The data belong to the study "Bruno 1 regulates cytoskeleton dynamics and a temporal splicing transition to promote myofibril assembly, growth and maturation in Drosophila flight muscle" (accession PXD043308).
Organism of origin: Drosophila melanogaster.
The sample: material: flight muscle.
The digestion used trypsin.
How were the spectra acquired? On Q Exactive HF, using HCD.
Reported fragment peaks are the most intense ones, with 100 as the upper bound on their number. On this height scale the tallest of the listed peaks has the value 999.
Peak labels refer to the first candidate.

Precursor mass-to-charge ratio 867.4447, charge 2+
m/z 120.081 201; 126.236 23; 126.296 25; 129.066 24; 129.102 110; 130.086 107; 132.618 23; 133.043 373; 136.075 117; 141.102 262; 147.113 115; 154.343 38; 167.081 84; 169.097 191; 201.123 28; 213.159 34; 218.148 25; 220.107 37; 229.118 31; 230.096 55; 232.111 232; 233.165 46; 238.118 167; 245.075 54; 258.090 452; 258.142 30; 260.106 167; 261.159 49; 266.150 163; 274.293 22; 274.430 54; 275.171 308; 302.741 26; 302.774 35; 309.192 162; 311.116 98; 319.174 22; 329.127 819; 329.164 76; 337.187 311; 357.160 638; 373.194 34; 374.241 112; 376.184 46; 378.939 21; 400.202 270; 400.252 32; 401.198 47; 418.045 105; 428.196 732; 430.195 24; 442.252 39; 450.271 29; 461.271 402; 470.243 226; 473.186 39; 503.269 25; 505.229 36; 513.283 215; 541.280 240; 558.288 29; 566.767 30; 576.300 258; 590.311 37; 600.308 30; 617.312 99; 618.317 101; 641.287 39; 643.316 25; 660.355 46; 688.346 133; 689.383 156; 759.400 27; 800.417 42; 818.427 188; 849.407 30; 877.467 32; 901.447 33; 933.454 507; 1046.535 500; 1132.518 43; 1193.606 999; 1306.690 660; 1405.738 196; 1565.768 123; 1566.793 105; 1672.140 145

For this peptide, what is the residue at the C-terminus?
Lysine, symbol K.

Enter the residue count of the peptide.
Residue count: 16.

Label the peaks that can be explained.
m/z 147.113: y1 +K
m/z 218.148: y2 +A
m/z 275.171: y3 +G
m/z 374.241: y4 +V
m/z 461.271: y5 +S
m/z 576.300: y6 +D
m/z 689.383: y7 +I
m/z 818.427: y8 +E
m/z 933.454: y9 +D
m/z 1046.535: y10 +I
m/z 1193.606: y11 +F
m/z 1306.690: y12 +I
m/z 1565.768: y14 +C[Carbamidomethyl]V
m/z 169.097: b2 +AP
m/z 329.127: b3 +C[Carbamidomethyl]
m/z 428.196: b4 +V
m/z 541.280: b5 +I
m/z 688.346: b6 +F
m/z 129.102: y1-H2O
m/z 130.086: y1-NH3
m/z 201.123: y2-NH3
m/z 258.142: y3-NH3
m/z 558.288: y6-H2O
m/z 800.417: y8-H2O
m/z 401.198: y8-NH3++
m/z 311.116: b3-H2O
m/z 141.102: a2
m/z 400.202: a4
m/z 513.283: a5
m/z 660.355: a6
m/z 129.066: GA internal
m/z 213.159: VI internal
m/z 229.118: ID internal
m/z 230.096: PC[Carbamidomethyl]-CO internal
m/z 232.111: C[Carbamidomethyl]V-CO internal
m/z 233.165: IF-CO internal
m/z 245.075: DE internal
m/z 258.090: PC[Carbamidomethyl] internal
m/z 260.106: C[Carbamidomethyl]V internal
m/z 261.159: IF internal
m/z 357.160: PC[Carbamidomethyl]V internal
m/z 376.184: FID internal
m/z 470.243: PC[Carbamidomethyl]VI internal
m/z 473.186: DEID internal
m/z 505.229: FIDE internal
m/z 617.312: PC[Carbamidomethyl]VIF internal
m/z 120.081: imm F
m/z 133.043: imm C(cam)

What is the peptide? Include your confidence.
APC[Carbamidomethyl]VIFIDEIDSVGAK - near certain

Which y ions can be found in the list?
y1, y2, y3, y4, y5, y6, y7, y8, y9, y10, y11, y12 and y14.

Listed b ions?
b2, b3, b4, b5 and b6.

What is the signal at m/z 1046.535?
That peak, m/z 1046.535, is y10: the last 10 residues (IDEIDSVGAK), charge 1+.

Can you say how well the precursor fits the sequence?
Expected m/z 867.4426; deviation +2.5 ppm.